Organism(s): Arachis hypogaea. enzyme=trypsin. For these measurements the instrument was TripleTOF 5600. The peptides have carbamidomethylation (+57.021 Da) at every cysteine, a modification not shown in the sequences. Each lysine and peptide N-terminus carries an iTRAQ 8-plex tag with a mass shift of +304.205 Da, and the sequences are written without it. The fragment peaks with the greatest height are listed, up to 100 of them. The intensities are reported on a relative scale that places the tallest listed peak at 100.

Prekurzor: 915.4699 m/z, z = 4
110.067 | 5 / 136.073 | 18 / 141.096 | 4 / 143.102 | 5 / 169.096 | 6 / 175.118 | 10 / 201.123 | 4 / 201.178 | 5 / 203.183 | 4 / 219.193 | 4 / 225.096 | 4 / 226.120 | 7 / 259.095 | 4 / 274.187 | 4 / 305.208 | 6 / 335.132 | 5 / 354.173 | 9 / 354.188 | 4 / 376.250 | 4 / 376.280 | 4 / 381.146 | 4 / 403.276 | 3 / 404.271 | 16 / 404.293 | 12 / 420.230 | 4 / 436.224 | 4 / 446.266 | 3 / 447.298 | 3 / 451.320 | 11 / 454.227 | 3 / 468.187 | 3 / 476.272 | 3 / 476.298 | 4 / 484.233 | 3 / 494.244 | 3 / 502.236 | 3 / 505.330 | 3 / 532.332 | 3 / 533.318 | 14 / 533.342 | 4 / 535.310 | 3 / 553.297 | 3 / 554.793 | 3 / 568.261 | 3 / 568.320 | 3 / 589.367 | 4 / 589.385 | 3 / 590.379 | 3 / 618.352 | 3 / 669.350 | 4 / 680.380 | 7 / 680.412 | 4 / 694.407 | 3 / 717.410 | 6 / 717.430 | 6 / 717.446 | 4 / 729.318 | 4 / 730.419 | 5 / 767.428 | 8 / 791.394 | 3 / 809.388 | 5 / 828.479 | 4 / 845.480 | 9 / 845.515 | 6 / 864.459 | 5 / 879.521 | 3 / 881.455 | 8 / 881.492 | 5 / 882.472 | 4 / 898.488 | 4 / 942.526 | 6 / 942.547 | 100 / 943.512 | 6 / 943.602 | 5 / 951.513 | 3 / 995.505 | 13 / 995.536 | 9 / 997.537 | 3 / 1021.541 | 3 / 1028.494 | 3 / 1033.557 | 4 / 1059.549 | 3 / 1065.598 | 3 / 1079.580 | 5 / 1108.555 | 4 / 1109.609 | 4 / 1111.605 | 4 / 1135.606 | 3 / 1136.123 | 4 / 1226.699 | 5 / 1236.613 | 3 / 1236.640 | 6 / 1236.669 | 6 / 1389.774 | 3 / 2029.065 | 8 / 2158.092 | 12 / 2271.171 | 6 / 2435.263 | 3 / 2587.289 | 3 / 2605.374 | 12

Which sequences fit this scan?
#1 VEFSNNLQILDLSHNQIYGNIPQQLTTVR 99%

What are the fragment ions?
y1 +R at 175.118, y2 +V at 274.187, y5 +LTT at 589.367, y6 +Q at 717.430, y7 +Q at 845.480, y8 +P at 942.547, y11 +GNI at 1226.699, y12 +Y at 1389.774, b2 +VE at 533.318, b3 +F at 680.380, b4 +S at 767.428, b5 +N at 881.455, b6 +N at 995.505, b8 +LQ at 1236.640, b15 at 2029.065, b17 2+ +QI at 1135.606, y15-NH3 2+ at 864.459, b20-NH3 at 2587.289, a1 at 376.280, a2 at 505.330, internal YGN at 335.132, imm(Y) at 136.073